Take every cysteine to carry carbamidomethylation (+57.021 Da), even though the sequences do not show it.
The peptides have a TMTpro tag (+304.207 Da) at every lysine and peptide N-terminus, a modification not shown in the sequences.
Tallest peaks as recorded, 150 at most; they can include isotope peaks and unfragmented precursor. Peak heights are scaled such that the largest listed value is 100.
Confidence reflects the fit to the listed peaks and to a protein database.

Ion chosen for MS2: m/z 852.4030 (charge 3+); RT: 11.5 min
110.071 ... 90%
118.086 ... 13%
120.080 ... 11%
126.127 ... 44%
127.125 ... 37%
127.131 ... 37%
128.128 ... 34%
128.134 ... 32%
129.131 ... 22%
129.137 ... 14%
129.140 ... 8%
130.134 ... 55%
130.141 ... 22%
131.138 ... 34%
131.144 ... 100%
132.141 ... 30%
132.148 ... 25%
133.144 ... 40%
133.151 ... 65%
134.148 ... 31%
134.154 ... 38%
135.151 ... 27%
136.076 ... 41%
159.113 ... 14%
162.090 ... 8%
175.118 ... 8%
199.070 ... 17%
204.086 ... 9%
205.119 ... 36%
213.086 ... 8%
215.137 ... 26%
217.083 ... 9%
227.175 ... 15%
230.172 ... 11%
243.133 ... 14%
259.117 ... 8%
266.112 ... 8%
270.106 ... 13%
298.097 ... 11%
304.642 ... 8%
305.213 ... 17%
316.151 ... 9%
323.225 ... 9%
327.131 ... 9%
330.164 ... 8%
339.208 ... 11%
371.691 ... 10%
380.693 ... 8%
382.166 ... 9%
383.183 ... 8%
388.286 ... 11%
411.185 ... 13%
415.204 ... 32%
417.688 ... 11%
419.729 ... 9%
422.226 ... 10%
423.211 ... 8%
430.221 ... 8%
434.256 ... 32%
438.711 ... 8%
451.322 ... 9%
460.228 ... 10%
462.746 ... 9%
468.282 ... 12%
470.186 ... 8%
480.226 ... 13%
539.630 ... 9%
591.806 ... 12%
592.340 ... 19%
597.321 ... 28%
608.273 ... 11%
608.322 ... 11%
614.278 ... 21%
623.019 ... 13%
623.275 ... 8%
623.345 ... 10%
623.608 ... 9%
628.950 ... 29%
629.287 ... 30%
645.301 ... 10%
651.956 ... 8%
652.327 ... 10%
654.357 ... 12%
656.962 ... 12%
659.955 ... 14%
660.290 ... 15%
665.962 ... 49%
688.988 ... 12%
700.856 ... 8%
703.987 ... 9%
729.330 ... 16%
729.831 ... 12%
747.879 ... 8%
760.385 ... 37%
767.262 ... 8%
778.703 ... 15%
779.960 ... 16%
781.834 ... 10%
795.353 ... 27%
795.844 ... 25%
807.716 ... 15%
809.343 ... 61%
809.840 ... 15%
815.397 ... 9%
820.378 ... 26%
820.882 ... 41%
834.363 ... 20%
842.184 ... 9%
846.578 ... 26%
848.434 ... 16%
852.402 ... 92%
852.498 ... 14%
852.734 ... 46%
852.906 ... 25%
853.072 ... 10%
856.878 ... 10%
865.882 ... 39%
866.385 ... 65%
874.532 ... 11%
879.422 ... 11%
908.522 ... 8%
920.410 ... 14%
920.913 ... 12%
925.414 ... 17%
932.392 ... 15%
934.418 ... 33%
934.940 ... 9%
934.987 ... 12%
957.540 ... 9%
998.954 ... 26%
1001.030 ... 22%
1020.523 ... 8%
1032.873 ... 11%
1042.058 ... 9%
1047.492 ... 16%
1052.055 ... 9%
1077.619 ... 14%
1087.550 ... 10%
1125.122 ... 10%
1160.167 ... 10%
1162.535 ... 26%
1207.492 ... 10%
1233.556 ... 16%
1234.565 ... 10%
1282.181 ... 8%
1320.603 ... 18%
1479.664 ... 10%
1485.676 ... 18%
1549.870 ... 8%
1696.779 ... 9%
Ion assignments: 118.09 [y1], 205.12 [y2], 434.26 [b1], 597.32 [b2], 760.39 [b3], 1047.49 [b6], 1162.54 [b7], 1233.56 [b8], 1320.60 [b9], 729.33 [b10^2], 809.34 [b11^2], 865.88 [b12^2], 934.42 [b13^2], 316.15 [y3-H2O], 856.88 [b12-H2O^2], 925.41 [b13-H2O^2], 852.40 [p^3], 330.16 [internal LES], 110.07 [imm(H)], 136.08 [imm(Y)], 305.21 [intact tag], 126.13 [reporter ion], 127.13 [reporter ion], 127.13 [reporter ion], 128.13 [reporter ion], 128.13 [reporter ion], 129.13 [reporter ion], 129.14 [reporter ion], 129.14 [reporter ion], 130.13 [reporter ion], 130.14 [reporter ion], 131.14 [reporter ion], 131.14 [reporter ion], 132.14 [reporter ion], 132.15 [reporter ion], 133.14 [reporter ion], 133.15 [reporter ion], 134.15 [reporter ion], 134.15 [reporter ion], 135.15 [reporter ion], 729.83 [b10^2+i], 809.84 [b11^2+i], 852.73 [p^3+i], 853.07 [p^3+2i], 866.39 [b12^2+i], 1234.57 [b8+i]
Peptide call: EYYSEADASHCIHQILESV
Certainty: firm
Calculated mass: 2554.1971 Da; Precursor mass error: -3.9 ppm; Share of listed intensity explained: 52%; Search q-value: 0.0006; From protein: Calcium/calmodulin-dependent protein kinase type II subunit gamma (CAMK2G, Q13555); Species: Homo sapiens

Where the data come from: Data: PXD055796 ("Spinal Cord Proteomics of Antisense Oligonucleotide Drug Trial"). Sample origin: Homo sapiens. Recorded for this sample: run type: fraction series; material: spinal cord tissue; extract: high-pH reversed-phase peptide fraction; fraction: 55. The enzyme used for digestion was trypsin. Instrument: Orbitrap Astral (fragmentation by HCD).